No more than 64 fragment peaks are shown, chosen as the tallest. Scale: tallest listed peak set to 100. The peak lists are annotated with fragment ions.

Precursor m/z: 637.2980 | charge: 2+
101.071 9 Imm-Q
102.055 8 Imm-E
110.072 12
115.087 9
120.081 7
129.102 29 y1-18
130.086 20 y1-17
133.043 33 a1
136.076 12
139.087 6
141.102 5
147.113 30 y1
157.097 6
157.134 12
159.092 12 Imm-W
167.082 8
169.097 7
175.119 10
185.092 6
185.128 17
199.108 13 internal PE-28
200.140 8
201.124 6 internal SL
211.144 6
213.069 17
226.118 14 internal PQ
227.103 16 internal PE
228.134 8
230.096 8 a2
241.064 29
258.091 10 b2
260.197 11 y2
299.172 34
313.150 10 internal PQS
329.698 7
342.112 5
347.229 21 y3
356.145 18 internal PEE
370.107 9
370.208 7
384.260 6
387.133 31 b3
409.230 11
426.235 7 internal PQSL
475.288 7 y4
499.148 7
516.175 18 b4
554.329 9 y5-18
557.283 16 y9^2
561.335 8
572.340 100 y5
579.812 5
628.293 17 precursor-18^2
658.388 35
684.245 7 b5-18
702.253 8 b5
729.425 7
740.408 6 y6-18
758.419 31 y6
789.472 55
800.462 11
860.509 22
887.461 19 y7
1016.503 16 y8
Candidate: C[Carbamidomethyl]PEEWPQSLK (prob. 99%)
Modified residues: carbamidomethylation on C1 | Molecular formula: C56H84N14O18S | Calculated monoisotopic mass: 1272.5809 Da | Mass error: +0.5 ppm | Share of listed intensity explained: 57% | Cleavages seen: 9 of 9

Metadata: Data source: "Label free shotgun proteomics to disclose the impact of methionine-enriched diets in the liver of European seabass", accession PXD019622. Species of origin: Dicentrarchus labrax. Recorded for this sample: material: liver; time: 85 days of feeding. The proteins underwent trypsin digestion. Measured on Q Exactive.